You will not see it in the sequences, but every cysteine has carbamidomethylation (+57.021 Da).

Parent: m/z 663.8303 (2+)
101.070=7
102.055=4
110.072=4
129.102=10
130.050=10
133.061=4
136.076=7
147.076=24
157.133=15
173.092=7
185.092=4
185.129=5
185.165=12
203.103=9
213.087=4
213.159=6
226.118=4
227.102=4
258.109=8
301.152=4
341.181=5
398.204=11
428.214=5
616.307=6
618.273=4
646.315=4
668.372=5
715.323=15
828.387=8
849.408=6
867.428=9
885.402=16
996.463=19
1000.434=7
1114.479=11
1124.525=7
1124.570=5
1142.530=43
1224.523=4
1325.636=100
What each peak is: 147.08 (y1 +Q), 618.27 (y6), 715.32 (y7 +P), 1142.53 (y11), 185.13 (b2 +AL), 130.05 (y1-NH3), 258.11 (y2-H2O), 1124.53 (y11-H2O), 157.13 (a2), 341.18 (internal-PDK), 428.21 (internal-PDKS), 101.07 (immonium Q), 102.06 (immonium E)
Proposed sequence: ALPDKSPPSSAEQ
Confidence: strong, 90%
Competing matches: none
Chemical formula: C56H91N15O22; Precursor error: -0.2 ppm; Intensity explained: 34%; Cleavages seen: 4 of 12; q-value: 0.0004; Organism: Mus musculus; Neutral mass: 1325.646 Da; Stretches of unproven order: A1-L2, P3-S6, P8-E12

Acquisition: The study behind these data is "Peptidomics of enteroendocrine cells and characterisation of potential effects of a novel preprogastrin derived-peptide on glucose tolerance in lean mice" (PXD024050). Biological source: Mus musculus. The spectra come from peptides that were not subjected to protease digestion. MS instrument: Q Exactive.